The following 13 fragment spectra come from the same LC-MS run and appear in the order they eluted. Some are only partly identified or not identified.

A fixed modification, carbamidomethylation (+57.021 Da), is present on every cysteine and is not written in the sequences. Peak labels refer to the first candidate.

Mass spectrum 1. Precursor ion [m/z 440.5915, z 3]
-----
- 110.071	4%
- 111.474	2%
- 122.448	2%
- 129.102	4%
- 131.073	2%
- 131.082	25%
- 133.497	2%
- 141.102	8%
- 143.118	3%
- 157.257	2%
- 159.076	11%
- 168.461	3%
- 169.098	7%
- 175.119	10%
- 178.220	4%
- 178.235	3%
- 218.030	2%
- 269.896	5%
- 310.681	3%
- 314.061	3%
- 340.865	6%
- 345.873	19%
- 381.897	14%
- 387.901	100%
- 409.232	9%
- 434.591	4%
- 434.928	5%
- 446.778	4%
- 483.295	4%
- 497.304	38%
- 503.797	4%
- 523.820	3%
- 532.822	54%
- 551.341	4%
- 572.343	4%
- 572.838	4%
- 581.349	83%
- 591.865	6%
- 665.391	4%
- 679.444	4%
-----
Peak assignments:
175.119: y1
409.232: y3
551.341: y4
679.444: y5
446.778: y8++
497.304: y9++
532.822: y10++
581.349: y11++
387.901: y11+++
159.076: b2
523.820: y10-H2O++
572.343: y11-H2O++
572.838: y11-NH3++
131.082: a2
434.591: prec-H2O+++
141.102: AP-CO internal
169.098: AP internal
110.071: Imm-H
434.928: prec-H2O+++ isotope
Possible sequences: {"SAPATGGVKK[Methyl]PHR": "85%"}
Explained intensity: 79%

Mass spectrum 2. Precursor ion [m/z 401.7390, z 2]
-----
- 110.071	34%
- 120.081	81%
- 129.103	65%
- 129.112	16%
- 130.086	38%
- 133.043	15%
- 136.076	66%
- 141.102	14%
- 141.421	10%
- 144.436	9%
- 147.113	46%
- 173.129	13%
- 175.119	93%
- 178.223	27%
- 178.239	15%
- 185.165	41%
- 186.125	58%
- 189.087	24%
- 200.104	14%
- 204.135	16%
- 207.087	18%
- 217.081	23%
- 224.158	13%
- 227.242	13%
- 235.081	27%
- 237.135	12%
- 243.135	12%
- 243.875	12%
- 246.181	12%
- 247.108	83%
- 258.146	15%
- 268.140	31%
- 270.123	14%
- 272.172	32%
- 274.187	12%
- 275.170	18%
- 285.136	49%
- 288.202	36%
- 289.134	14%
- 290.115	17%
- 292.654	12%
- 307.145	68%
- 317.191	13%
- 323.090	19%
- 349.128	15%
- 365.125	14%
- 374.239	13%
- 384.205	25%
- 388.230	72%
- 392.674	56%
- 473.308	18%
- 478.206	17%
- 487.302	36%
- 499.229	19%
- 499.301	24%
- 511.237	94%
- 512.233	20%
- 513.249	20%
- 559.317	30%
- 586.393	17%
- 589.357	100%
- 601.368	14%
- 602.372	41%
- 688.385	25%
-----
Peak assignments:
147.113: y1
204.135: y2
275.170: y3
374.239: y4
473.308: y5
586.393: y6
217.081: b2
129.103: y1-H2O
130.086: y1-NH3
186.125: y2-H2O
258.146: y3-NH3
189.087: a2
Possible sequences: {"SELVVAGK": "45%", "SEIVVAGK": "45%"}
Leucine and isoleucine cannot be told apart here.

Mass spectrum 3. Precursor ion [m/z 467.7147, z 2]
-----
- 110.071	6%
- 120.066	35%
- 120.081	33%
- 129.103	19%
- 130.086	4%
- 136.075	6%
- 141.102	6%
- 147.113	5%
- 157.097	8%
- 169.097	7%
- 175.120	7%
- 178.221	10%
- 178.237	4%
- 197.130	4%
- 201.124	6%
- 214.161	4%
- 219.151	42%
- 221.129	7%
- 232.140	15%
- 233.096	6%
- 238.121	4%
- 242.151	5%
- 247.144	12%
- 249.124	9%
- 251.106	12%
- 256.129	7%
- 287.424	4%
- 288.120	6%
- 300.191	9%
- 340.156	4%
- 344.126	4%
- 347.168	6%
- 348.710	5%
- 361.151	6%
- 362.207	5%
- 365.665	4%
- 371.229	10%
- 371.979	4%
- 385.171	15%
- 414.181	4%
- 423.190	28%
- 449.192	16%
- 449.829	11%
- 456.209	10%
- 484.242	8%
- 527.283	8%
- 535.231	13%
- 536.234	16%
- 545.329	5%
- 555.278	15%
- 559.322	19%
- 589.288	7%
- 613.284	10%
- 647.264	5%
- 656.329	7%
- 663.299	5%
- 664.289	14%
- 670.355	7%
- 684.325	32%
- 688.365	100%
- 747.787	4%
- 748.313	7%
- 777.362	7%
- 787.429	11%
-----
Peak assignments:
120.066: y1
251.106: y2
169.097: b2
256.129: b3
456.209: b5
555.278: b6
684.325: b7
233.096: y2-H2O
748.313: y7-H2O
238.121: b3-H2O
141.102: a2
527.283: a6
656.329: a7
Possible sequences: {"APSAEVEMT": "99%"}
Explained intensity: 21%

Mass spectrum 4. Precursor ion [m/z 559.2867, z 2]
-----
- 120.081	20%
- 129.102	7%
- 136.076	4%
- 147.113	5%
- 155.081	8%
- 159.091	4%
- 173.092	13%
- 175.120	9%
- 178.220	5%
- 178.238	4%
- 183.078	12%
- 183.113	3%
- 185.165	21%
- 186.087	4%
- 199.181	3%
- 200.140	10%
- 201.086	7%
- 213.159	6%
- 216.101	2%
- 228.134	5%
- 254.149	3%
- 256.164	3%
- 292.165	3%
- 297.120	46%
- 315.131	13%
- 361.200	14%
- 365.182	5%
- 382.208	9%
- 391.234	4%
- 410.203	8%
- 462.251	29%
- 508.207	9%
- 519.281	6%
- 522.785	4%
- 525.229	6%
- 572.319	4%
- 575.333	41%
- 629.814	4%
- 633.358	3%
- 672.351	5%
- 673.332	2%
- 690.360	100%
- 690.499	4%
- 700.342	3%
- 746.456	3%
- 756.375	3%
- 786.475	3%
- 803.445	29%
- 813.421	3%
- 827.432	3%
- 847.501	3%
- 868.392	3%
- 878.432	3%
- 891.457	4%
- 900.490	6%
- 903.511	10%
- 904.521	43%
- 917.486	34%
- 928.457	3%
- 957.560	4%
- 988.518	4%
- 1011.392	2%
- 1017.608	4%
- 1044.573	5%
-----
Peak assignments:
175.120: y1
361.200: y2
462.251: y3
575.333: y4
690.360: y5
803.445: y6
917.486: y7
988.518: y8
201.086: b2
315.131: b3
672.351: y5-H2O
673.332: y5-NH3
183.078: b2-H2O
297.120: b3-H2O
410.203: b4-H2O
525.229: b5-H2O
173.092: a2
186.087: AN internal
200.140: NL-CO internal
228.134: NL internal
159.091: Imm-W
Possible sequences: {"EANLDLTWR": "99%"}
Explained intensity: 61%; Species: Mus musculus

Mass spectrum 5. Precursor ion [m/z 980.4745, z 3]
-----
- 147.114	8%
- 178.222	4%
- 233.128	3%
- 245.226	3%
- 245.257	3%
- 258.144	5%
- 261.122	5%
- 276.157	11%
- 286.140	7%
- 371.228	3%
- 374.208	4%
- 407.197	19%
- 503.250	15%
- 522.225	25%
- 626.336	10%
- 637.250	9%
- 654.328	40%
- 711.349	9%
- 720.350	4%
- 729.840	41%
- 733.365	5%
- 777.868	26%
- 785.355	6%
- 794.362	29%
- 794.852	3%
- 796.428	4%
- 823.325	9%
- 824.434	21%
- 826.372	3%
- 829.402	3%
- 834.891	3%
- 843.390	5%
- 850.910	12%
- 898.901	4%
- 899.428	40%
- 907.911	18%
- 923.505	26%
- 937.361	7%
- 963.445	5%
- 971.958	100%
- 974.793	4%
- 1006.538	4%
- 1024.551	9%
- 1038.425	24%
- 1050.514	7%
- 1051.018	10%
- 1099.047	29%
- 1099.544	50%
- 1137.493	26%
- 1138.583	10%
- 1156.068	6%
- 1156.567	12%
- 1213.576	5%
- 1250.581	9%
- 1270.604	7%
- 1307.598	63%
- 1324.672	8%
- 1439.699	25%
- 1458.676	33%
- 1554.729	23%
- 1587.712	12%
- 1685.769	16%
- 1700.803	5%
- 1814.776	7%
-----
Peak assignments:
829.402: y7
1050.514: y18++
1099.047: y19++
1156.068: y20++
1213.576: y21++
1270.604: y22++
286.140: b3
899.428: y8-NH3
1250.581: y11-NH3
258.144: a3
1051.018: y18++ isotope
1099.544: y19++ isotope
1156.567: y20++ isotope
Possible sequences: {"VADINDNPPTFSRPFYSTSISENNPR isolated at M+1": "85%"}
Explained intensity: 20%; Species: Mus musculus

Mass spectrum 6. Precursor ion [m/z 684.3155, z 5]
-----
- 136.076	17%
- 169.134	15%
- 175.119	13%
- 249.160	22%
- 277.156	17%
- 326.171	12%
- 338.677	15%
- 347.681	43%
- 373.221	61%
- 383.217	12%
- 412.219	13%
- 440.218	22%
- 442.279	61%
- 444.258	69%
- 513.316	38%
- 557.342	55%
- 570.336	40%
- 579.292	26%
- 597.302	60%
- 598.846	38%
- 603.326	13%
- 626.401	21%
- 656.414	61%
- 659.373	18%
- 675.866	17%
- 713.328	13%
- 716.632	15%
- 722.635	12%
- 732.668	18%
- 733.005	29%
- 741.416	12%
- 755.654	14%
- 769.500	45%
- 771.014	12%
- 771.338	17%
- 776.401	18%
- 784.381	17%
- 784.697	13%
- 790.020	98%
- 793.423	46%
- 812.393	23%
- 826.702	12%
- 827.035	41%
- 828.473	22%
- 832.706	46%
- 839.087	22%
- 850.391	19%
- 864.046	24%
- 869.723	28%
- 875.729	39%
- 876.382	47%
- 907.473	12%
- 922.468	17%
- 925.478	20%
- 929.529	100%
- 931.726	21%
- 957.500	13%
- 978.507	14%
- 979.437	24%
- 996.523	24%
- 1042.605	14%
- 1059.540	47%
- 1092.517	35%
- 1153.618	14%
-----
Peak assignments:
175.119: y1
442.279: y4
513.316: y5
626.401: y6
957.500: y9
1153.618: y11
771.014: y21+++
790.020: y22+++
832.706: y23+++
875.729: y24+++
597.302: b6
347.681: b7++
793.423: b8
922.468: b9
722.635: b20+++
755.654: b21+++
864.046: b24+++
579.292: b6-H2O
338.677: b7-H2O++
326.171: PVE internal
Possible sequences: {"SGTHTLPVEQGDMQGHFSMSVPVESDIAPVAR + a calcium ion in place of two protons (+37.947 Da) (site open)": "40%"}

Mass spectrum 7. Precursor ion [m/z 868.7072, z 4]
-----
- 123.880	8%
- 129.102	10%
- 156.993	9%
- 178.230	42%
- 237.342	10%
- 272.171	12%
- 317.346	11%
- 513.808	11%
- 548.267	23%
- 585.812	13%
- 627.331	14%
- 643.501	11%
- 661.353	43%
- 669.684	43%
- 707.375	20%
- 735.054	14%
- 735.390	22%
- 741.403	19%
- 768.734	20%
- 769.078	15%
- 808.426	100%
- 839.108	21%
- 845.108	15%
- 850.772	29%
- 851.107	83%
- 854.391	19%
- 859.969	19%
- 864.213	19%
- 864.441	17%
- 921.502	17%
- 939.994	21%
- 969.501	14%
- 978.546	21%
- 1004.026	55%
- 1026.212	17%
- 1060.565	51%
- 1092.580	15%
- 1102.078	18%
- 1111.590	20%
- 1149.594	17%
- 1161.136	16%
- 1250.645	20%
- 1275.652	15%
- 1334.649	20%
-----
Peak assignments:
548.267: y5
661.353: y6
808.426: y7
921.502: y8
1092.580: y10
1149.594: y11
1250.645: y12
939.994: b16++
1004.026: b17++
669.684: b17+++
1060.565: b18++
707.375: b18+++
1275.652: b23++
850.772: b23+++
129.102: y1-H2O
1334.649: y13-NH3
1102.078: b19-H2O++
864.213: prec-NH3++++
851.107: b23+++ isotope
Possible sequences: {"GFQHLLHTLNQPNHQLQLTTGNGLFINESAK isolated at M+1": "90%"}
Explained intensity: 60%; Species: Bos taurus

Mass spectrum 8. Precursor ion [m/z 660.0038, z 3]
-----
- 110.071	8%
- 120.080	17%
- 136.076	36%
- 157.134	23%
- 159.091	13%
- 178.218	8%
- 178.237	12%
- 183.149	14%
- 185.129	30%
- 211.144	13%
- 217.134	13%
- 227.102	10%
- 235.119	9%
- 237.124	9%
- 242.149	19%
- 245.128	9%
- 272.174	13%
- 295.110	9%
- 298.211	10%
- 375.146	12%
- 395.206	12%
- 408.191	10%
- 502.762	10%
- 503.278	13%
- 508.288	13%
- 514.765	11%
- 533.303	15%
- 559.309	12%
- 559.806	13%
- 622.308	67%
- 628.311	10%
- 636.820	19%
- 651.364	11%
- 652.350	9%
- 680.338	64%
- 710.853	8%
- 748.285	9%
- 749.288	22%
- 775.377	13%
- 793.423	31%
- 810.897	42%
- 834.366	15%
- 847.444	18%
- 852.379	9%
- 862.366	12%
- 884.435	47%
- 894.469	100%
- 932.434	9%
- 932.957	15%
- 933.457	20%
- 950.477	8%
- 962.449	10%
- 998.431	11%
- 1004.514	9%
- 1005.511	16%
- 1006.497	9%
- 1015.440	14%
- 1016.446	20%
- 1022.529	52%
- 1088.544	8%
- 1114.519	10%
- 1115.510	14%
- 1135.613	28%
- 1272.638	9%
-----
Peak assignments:
503.278: y5
950.477: y8
710.853: y12++
775.377: y13++
810.897: y14++
884.435: y15++
932.957: y16++
622.308: y16+++
211.144: b2
514.765: b9++
933.457: y8-NH3
183.149: a2
242.149: GLA internal
110.071: Imm-H
120.080: Imm-F
136.076: Imm-Y
Possible sequences: {"LPFAEGLYHFYHN[Deamidated]GLAK": "50%"}

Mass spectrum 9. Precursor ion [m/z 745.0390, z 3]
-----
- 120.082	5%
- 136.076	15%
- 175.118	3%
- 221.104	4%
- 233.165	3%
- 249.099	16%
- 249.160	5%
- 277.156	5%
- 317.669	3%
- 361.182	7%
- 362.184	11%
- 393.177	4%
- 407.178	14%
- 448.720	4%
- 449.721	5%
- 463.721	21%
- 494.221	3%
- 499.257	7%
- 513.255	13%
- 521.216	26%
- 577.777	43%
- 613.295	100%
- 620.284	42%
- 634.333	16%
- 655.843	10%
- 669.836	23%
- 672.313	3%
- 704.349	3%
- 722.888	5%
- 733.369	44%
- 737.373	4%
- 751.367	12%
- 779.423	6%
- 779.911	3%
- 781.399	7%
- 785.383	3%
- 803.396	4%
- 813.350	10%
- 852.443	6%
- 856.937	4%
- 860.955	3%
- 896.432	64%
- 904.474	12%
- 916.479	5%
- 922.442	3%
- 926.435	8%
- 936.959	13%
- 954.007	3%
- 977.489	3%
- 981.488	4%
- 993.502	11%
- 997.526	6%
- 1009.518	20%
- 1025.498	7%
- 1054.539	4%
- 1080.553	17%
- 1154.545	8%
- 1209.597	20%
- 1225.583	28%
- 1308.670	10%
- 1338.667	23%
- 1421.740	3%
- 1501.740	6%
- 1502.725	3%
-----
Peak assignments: none made
Possible sequences: unassigned

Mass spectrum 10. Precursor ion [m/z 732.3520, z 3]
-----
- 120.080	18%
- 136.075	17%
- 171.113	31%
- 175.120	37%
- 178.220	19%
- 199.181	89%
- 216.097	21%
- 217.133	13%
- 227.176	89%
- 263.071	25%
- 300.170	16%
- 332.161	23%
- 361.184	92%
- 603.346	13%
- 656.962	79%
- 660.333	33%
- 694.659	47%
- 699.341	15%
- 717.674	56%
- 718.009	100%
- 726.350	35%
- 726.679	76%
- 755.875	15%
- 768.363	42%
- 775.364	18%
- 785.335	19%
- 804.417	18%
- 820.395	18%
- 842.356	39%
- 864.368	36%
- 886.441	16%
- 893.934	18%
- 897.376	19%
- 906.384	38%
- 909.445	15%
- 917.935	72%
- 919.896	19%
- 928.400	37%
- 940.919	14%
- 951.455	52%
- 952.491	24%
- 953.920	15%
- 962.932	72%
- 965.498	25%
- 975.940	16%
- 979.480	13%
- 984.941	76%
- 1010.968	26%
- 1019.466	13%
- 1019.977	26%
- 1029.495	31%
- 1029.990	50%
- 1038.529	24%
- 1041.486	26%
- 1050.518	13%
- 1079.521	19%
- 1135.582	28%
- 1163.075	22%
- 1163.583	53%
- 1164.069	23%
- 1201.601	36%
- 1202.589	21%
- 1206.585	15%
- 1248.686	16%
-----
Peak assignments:
175.120: y1
361.184: y3
660.333: y6
775.364: y7
785.335: y14++
864.368: y16++
928.400: y17++
984.941: y18++
656.962: y18+++
1041.486: y19++
694.659: y19+++
227.176: b2
919.896: y17-NH3++
975.940: y18-H2O++
199.181: a2
726.350: prec-H2O+++
726.679: prec-NH3+++
Possible sequences: {"ILLQGTPVAQMTEDAIDGER with a calcium ion in place of two protons (+37.947 Da) (unlocalised)": "40%"}

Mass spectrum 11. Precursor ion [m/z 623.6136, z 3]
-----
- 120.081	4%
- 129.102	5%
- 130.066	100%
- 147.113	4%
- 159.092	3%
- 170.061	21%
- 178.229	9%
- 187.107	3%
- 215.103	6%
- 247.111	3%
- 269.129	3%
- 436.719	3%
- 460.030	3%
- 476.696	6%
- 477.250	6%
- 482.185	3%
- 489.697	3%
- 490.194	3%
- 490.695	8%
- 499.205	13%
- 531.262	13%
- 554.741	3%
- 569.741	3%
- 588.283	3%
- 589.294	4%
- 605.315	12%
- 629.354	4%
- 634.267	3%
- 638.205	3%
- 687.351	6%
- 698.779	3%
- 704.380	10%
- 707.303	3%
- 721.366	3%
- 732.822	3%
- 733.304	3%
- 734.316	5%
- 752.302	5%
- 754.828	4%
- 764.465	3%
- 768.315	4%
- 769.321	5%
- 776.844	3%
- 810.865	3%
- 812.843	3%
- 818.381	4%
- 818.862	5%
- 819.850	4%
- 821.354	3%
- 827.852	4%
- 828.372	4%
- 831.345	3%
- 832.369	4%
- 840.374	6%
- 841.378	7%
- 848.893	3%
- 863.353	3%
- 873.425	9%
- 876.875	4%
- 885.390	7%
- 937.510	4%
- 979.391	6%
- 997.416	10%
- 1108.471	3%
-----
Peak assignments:
147.113: y1
477.250: y4
605.315: y5
704.380: y6
707.303: y11++
827.852: y13++
885.390: y14++
215.103: b2
638.205: b5
979.391: b8
129.102: y1-H2O
588.283: y5-NH3
687.351: y6-NH3
873.425: y7-NH3
698.779: y11-NH3++
818.862: y13-H2O++
876.875: y14-NH3++
187.107: a2
159.092: Imm-W
Possible sequences: {"VDLQEINNWVQAQMK with an iron(III) ion in place of three protons (+52.911 Da) (unlocalised)": "90%"}

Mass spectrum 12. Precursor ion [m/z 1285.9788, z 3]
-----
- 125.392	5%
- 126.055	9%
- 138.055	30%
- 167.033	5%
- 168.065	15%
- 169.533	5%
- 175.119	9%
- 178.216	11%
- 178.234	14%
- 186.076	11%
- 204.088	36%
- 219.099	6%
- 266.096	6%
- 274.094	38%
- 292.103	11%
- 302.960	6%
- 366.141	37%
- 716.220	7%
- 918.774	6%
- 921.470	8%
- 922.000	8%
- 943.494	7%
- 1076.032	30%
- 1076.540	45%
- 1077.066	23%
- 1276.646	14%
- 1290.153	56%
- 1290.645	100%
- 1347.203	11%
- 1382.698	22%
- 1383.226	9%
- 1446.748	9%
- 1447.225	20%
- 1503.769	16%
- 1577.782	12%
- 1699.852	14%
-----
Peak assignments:
175.119: y1
1076.540: y17++
1290.645: y21++
1347.203: y22++
1382.698: y23++
1447.225: y24++
1503.769: y25++
1699.852: y29++
1276.646: b13
Possible sequences: {"GTEAVGSTFLEAIPMSLPPDVEFN[Deamidated]RPFLCILYDR": "40%"}

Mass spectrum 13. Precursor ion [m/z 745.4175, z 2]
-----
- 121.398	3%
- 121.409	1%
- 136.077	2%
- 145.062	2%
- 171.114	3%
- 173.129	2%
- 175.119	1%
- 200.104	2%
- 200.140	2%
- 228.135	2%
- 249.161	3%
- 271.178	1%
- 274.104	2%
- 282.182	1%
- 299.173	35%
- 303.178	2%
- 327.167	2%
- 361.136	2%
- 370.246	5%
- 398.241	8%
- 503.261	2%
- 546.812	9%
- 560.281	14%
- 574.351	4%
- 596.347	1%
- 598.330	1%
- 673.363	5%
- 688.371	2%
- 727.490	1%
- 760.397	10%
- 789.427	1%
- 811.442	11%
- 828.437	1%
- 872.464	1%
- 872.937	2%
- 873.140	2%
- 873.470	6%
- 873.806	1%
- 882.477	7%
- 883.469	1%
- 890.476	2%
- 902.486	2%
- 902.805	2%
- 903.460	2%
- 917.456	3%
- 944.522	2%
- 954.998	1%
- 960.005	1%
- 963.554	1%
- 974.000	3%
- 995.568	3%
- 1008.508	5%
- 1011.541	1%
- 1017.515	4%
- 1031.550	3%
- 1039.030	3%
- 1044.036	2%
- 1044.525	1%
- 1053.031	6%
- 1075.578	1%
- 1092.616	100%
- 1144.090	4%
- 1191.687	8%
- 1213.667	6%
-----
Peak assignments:
175.119: y1
560.281: y4
673.363: y5
1213.667: y10
688.371: b6
598.330: y10-H2O++
Possible sequences: {"FKPLSDKIQQER isolated at M+1": "55%"}

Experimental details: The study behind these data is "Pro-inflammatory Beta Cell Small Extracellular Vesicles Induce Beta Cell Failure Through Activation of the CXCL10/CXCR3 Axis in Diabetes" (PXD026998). The material is from Mus musculus. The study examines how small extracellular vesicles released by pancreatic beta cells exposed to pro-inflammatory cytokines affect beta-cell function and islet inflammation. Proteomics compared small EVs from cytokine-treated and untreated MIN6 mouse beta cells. The sample: strain: MIN6; material: small extracellular vesicles from beta cells. The proteins had been digested by trypsin. These are HCD spectra acquired on Orbitrap Fusion Lumos.